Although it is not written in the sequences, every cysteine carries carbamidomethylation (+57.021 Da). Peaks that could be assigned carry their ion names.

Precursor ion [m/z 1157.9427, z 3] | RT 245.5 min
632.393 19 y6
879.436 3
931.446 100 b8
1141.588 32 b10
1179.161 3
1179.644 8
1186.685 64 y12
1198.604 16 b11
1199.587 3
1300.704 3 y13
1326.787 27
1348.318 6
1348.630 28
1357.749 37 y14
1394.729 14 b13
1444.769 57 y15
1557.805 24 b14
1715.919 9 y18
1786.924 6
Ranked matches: {"REIMGCIAPLGPVYQAGTLSGNPLAMAAGLTTLK": "probable, 90%"}
Mods: only the fixed ones
Chemical formula: C152H255N41O45S3
Monoisotopic mass: 3470.8088 Da
Backbone bonds with an ion: 11 of 33
Source protein: Glutamate-1-semialdehyde 2,1-aminomutase (hemL, Q88DP0)
Protein's organism: Pseudomonas putida
Precursor neutral mass: 3470.806 Da

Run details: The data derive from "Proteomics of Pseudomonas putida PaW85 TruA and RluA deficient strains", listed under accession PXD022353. The analysed material came from Pseudomonas putida KT2440. Sample details: strain: PaW85 (KT2440 isogenic); material: whole cells; genotype: rluA deletion; medium: M9 glucose + casamino acids; time: mid-log phase. Enzymatic digestion was performed using trypsin. Instrument | LTQ Orbitrap XL.